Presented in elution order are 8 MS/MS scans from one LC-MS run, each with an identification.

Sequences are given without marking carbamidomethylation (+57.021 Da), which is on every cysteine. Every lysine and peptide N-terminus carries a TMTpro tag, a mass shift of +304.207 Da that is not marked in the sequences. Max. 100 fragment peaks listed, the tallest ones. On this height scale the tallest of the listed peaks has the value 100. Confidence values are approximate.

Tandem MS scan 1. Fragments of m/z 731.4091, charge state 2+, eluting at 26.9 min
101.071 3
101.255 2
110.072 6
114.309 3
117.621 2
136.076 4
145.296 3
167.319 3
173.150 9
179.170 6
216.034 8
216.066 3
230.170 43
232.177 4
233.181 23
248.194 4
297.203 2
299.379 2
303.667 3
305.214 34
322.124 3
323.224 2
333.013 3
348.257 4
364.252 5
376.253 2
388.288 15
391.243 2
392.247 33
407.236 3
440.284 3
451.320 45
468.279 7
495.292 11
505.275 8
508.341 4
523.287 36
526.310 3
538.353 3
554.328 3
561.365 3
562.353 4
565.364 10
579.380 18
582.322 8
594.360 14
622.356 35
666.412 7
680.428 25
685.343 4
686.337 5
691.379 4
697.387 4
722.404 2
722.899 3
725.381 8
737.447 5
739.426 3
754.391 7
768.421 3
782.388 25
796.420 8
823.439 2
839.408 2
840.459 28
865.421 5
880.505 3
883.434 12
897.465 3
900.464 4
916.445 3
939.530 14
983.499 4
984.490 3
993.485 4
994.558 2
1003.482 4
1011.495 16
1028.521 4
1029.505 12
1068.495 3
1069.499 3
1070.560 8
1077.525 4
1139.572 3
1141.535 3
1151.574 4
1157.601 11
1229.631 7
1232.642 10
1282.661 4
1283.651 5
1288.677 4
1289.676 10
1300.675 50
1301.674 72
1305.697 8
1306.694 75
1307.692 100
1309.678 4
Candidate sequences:
  SMVCTQK (99%)
Precursor error: +4.1 ppm; Explained intensity: 37%; Species: Homo sapiens; Measured neutral mass: 1460.804 Da
Matched peaks: {"101.071": "imm Q", "305.214": "whole tag", "364.252": "a1", "392.247": "b1", "451.320": "y1", "495.292": "a2", "505.275": "b2-H2O", "523.287": "b2", "561.365": "y2-H2O", "562.353": "y2-NH3", "579.380": "y2", "594.360": "a3", "622.356": "b3", "680.428": "y3", "722.404": "precursor-H2O++", "722.899": "precursor-NH3++", "754.391": "a4", "782.388": "b4", "823.439": "y4-NH3", "840.459": "y4", "865.421": "b5-H2O", "883.434": "b5", "939.530": "y5", "983.499": "a6", "993.485": "b6-H2O", "1011.495": "b6", "1070.560": "y6"}

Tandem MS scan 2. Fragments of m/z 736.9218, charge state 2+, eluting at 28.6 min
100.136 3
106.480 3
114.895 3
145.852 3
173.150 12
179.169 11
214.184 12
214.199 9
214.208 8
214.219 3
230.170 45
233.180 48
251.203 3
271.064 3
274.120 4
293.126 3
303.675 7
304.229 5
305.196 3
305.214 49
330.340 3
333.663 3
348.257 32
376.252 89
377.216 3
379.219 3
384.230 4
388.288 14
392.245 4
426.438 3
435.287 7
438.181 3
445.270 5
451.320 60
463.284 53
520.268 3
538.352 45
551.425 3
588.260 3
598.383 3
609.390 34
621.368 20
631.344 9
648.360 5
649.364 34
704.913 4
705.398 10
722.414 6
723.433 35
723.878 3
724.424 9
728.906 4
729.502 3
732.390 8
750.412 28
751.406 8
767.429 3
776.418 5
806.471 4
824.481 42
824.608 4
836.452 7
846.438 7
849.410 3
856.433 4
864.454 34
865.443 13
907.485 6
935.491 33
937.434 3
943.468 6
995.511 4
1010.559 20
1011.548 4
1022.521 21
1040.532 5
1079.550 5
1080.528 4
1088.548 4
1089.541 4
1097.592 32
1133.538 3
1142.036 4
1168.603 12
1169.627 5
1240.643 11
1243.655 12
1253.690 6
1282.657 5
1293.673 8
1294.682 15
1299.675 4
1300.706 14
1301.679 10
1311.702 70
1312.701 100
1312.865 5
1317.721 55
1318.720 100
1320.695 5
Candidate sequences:
  ASWTNASK (99%)
Precursor error: +0.7 ppm; Explained intensity: 46%; Measured neutral mass: 1471.829 Da
Matched peaks: {"274.120": "int(SW)", "305.214": "whole tag", "348.257": "a1", "376.252": "b1", "435.287": "a2", "445.270": "b2-H2O", "451.320": "y1", "463.284": "b2", "538.352": "y2", "609.390": "y3", "621.368": "a3", "649.364": "b3", "722.414": "a4", "723.433": "y4", "750.412": "b4", "806.471": "y5-H2O", "824.481": "y5", "846.438": "b5-H2O", "864.454": "b5", "935.491": "b6", "1010.559": "y6", "1022.521": "b7", "1097.592": "y7"}

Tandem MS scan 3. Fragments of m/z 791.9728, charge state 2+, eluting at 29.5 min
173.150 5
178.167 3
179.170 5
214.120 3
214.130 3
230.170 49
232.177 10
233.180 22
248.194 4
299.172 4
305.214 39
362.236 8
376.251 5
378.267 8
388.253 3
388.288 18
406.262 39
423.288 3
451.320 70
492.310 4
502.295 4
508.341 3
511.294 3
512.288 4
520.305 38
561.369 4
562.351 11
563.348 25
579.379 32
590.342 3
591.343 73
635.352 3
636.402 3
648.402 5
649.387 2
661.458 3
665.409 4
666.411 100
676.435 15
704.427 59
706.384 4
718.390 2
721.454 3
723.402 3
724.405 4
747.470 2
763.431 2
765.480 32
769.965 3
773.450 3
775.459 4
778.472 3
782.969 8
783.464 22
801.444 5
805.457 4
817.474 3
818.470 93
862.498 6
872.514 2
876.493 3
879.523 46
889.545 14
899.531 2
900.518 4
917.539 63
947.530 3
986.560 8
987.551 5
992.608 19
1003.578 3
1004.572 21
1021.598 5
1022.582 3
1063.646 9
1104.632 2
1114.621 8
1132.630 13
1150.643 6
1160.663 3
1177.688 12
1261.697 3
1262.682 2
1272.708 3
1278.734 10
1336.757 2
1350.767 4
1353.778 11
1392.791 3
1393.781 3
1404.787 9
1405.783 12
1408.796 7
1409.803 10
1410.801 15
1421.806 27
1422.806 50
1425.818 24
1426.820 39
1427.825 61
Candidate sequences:
  TNALNVSQK (99%)
Precursor error: -1.6 ppm; Explained intensity: 64%; Species: Homo sapiens; Measured neutral mass: 1581.931 Da
Matched peaks: {"214.120": "int(NV)", "299.172": "int(NAL)", "305.214": "whole tag", "378.267": "a1", "406.262": "b1", "451.320": "y1", "492.310": "a2", "502.295": "b2-H2O", "520.305": "b2", "561.369": "y2-H2O", "562.351": "y2-NH3", "563.348": "a3", "579.379": "y2", "591.343": "b3", "648.402": "y3-H2O", "649.387": "y3-NH3", "666.411": "y3", "676.435": "a4", "704.427": "b4", "747.470": "y4-H2O", "765.480": "y4", "782.969": "precursor-H2O++", "783.464": "precursor-NH3++", "801.444": "b5-NH3", "818.470": "b5", "862.498": "y5-NH3", "879.523": "y5", "889.545": "a6", "899.531": "b6-H2O", "900.518": "b6-NH3", "917.539": "b6", "986.560": "b7-H2O", "987.551": "b7-NH3", "992.608": "y6", "1004.572": "b7", "1063.646": "y7", "1104.632": "a8", "1114.621": "b8-H2O", "1132.630": "b8", "1160.663": "y8-NH3", "1177.688": "y8"}

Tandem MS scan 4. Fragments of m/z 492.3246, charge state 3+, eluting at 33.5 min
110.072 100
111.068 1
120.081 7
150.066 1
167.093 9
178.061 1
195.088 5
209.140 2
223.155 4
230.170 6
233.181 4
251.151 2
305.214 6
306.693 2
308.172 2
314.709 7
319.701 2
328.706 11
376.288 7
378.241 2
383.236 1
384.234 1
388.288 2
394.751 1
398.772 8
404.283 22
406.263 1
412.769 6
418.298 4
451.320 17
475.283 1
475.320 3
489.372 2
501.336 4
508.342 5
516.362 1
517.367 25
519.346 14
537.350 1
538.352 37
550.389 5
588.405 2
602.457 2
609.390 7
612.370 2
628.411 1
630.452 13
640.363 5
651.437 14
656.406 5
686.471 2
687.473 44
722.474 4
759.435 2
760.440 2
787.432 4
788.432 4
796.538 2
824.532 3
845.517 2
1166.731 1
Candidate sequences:
  VLIGHISK (99%)
Precursor error: -0.6 ppm; Explained intensity: 71%; Species: Homo sapiens; Measured neutral mass: 1473.952 Da
Matched peaks: {"110.072": "imm H", "167.093": "int(GH-CO)", "195.088": "int(GH)", "223.155": "int(HI-CO)", "251.151": "int(HI)", "305.214": "whole tag", "308.172": "int(IGH)", "376.288": "a1", "394.751": "y4++", "404.283": "b1", "412.769": "b5++", "451.320": "y1", "489.372": "a2", "517.367": "b2", "538.352": "y2", "602.457": "a3", "630.452": "b3", "651.437": "y3", "687.473": "b4", "796.538": "a5", "824.532": "b5", "845.517": "y5"}

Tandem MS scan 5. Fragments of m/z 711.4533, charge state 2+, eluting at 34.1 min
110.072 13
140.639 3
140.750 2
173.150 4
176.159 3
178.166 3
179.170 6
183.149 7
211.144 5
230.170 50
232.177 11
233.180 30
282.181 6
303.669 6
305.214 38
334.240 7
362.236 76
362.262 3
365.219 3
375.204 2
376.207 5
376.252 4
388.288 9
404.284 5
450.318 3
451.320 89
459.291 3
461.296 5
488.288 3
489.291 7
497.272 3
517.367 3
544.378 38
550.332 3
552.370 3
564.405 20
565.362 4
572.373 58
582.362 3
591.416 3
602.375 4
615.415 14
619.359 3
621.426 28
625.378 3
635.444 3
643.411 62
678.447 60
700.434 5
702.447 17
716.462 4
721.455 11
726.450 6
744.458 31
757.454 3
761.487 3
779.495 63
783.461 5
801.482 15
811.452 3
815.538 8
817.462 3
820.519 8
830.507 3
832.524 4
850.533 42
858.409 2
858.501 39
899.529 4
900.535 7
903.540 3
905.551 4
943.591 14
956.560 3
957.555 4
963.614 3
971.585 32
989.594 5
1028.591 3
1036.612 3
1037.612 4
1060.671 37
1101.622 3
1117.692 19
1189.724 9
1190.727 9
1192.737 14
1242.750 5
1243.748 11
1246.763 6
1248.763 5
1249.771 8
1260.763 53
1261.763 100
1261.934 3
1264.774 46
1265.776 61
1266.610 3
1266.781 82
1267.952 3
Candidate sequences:
  GPLATGGIK (99%)
Precursor error: +1.5 ppm; Explained intensity: 53%; Measured neutral mass: 1420.892 Da
Matched peaks: {"183.149": "int(PL-CO)", "211.144": "int(PL)", "282.181": "int(PLA)", "305.214": "whole tag", "334.240": "a1", "362.236": "b1", "451.320": "y1", "459.291": "b2", "497.272": "int(PLATGG)", "544.378": "a3", "564.405": "y2", "572.373": "b3", "615.415": "a4", "621.426": "y3", "643.411": "b4", "678.447": "y4", "702.447": "precursor-H2O++", "716.462": "a5", "726.450": "b5-H2O", "744.458": "b5", "761.487": "y5-H2O", "779.495": "y5", "801.482": "b6", "830.507": "a7", "832.524": "y6-H2O", "850.533": "y6", "858.501": "b7", "943.591": "a8", "963.614": "y7", "971.585": "b8", "1060.671": "y8"}

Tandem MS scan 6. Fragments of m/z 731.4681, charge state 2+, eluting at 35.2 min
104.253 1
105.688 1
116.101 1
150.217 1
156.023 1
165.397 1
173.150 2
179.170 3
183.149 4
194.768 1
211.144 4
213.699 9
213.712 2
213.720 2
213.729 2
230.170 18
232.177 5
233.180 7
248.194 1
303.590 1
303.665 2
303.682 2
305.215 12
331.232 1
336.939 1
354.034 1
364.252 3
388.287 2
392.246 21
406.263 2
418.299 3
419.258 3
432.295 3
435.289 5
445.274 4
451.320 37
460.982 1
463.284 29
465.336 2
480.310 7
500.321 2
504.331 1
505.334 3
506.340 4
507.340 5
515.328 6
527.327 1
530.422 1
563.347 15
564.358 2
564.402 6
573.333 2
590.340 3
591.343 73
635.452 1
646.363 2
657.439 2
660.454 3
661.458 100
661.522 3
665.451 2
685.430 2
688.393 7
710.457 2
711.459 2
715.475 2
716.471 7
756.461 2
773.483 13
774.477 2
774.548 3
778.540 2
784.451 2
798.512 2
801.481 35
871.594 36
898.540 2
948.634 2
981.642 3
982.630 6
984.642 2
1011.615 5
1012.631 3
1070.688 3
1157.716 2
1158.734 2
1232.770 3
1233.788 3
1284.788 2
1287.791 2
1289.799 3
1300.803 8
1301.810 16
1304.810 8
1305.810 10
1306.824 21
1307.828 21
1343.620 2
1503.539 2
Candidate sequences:
  SAQPLPLK (99%)
Precursor error: +0.3 ppm; Explained intensity: 61%; Species: Homo sapiens; Measured neutral mass: 1460.922 Da
Matched peaks: {"183.149": "int(PL-CO)", "211.144": "int(PL)", "305.215": "whole tag", "364.252": "a1", "392.246": "b1", "435.289": "a2", "445.274": "b2-H2O", "451.320": "y1", "463.284": "b2", "563.347": "a3", "564.402": "y2", "573.333": "b3-H2O", "591.343": "b3", "661.458": "y3", "688.393": "b4", "773.483": "a5", "774.548": "y4", "784.451": "b5-NH3", "801.481": "b5", "871.594": "y5", "898.540": "b6", "982.630": "y6-NH3", "1011.615": "b7", "1070.688": "y7"}

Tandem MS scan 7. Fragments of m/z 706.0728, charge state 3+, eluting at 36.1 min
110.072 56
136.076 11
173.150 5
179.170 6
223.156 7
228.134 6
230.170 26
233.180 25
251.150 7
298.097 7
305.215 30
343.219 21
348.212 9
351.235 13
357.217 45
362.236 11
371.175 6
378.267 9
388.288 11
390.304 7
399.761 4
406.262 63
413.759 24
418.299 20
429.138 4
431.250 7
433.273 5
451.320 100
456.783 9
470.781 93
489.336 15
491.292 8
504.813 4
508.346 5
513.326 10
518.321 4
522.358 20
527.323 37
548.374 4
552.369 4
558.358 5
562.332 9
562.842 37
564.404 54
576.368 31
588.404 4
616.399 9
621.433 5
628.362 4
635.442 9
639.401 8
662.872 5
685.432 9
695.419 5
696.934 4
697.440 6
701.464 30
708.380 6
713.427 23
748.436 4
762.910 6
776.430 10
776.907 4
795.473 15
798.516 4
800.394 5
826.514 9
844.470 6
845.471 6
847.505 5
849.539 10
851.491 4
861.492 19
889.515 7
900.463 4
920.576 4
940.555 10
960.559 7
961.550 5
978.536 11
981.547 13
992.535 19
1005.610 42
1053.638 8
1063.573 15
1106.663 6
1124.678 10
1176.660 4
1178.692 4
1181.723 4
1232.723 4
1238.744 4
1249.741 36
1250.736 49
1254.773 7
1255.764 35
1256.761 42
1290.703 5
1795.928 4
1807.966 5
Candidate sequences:
  LASHLNLAMCHLK (99%)
Precursor error: +1.1 ppm; Explained intensity: 55%; Species: Homo sapiens; Measured neutral mass: 2115.197 Da
Matched peaks: {"110.072": "imm H", "223.156": "int(HL-CO)", "228.134": "int(LN)", "251.150": "int(HL)", "298.097": "int(CH)", "305.215": "whole tag", "348.212": "b4-H2O++", "351.235": "y3++", "357.217": "b4++", "390.304": "a1", "413.759": "b5++", "418.299": "b1", "429.138": "int(MCH)", "431.250": "y4++", "451.320": "y1", "470.781": "b6++", "489.336": "b2", "518.321": "b7-H2O++", "527.323": "b7++", "548.374": "a3", "558.358": "b3-H2O", "562.842": "b8++", "564.404": "y2", "576.368": "b3", "628.362": "b9++", "685.432": "a4", "695.419": "b4-H2O", "701.464": "y3", "708.380": "b10++", "713.427": "b4", "776.907": "b11++", "798.516": "a5", "826.514": "b5", "844.470": "y4-NH3", "845.471": "y4-NH3 isotope", "861.492": "y4", "940.555": "b6", "992.535": "y5", "1053.638": "b7", "1063.573": "y6", "1106.663": "b8-H2O", "1124.678": "b8", "1176.660": "y7", "1290.703": "y8"}

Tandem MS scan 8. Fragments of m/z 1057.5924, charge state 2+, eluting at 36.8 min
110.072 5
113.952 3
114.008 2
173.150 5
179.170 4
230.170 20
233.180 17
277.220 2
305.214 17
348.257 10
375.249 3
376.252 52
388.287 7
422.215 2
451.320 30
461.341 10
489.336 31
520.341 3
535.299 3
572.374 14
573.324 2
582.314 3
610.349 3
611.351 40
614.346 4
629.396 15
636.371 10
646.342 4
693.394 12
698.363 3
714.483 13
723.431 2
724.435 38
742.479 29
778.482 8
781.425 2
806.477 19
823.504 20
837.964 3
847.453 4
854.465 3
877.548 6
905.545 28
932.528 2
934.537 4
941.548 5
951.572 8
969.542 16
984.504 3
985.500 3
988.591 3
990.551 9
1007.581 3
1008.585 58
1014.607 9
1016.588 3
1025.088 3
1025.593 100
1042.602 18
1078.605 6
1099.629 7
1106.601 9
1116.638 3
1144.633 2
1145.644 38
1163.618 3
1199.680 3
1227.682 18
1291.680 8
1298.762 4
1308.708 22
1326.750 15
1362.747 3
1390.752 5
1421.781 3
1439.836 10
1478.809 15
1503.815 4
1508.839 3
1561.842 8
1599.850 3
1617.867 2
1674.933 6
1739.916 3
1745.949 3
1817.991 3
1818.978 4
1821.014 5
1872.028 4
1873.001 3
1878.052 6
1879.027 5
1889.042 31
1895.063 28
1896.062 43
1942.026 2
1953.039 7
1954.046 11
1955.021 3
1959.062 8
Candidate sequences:
  ALM(ox)GLYHGQVLCK (99%)
Precursor error: +1.4 ppm; Explained intensity: 69%; Species: Homo sapiens; Measured neutral mass: 2113.170 Da
Matched peaks: {"110.072": "imm H", "305.214": "whole tag", "348.257": "a1", "376.252": "b1", "422.215": "int(HGQV)", "451.320": "y1", "461.341": "a2", "489.336": "b2", "572.374": "b3-CH4SO", "573.324": "y7++", "582.314": "b8++", "611.351": "y2", "629.396": "b4-CH4SO", "636.371": "b3", "646.342": "b9++", "693.394": "b4", "724.435": "y3", "742.479": "b5-CH4SO", "778.482": "a5", "806.477": "b5", "823.504": "y4", "905.545": "b6-CH4SO", "934.537": "y5-NH3", "941.548": "a6", "969.542": "b6", "1008.585": "y6", "1025.593": "precursor-CH4SO++", "1042.602": "b7-CH4SO", "1078.605": "a7", "1099.629": "b8-CH4SO", "1106.601": "b7", "1145.644": "y7", "1163.618": "b8", "1227.682": "b9-CH4SO", "1291.680": "b9", "1308.708": "y8", "1326.750": "b10-CH4SO", "1362.747": "a10", "1390.752": "b10", "1421.781": "y9", "1439.836": "b11-CH4SO", "1478.809": "y10", "1561.842": "y11-CH4SO", "1674.933": "y12-CH4SO"}

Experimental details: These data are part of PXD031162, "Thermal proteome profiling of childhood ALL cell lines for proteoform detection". Species sampled: Homo sapiens. The sample: material: cells; health: childhood B cell precursor acute lymphoblastic leukemia; extract: soluble protein after heat treatment; fraction: 56. Proteolysis was carried out with trypsin. Spectra were acquired by HCD fragmentation; the instrument was Q Exactive HF.